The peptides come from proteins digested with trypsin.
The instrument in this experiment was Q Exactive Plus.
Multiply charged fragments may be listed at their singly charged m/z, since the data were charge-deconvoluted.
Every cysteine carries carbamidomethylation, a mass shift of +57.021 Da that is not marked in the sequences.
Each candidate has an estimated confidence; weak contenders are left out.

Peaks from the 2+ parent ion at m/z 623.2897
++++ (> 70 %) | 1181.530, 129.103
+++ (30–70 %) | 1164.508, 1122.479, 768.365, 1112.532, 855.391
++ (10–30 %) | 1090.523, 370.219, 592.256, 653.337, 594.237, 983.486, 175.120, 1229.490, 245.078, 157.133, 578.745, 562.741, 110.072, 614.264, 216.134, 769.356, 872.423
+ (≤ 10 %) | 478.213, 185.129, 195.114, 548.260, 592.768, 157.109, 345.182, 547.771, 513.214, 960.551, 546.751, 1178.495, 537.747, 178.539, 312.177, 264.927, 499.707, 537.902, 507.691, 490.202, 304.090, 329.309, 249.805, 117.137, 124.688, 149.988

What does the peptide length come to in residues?
11 amino acid residues.

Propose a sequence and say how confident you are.
RVNPADDSKED 99%

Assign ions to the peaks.
245.078 (y2-H2O) | 370.219 (b3) | 478.213 (y4) | 547.771 (b10-H2O^2) | 548.260 (b10-NH3^2) | 653.337 (b6) | 768.365 (b7) | 855.391 (b8) | 983.486 (b9) | 1112.532 (b10)

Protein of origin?
Ribosome-binding factor A (rbfA, A0A7H8UCG4), residues 124 to 134.

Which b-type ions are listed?
b3, b6, b7, b8, b9 and b10.

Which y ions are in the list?
y4.

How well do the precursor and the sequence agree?
Calculated m/z: 623.2889; error: +1.2 ppm.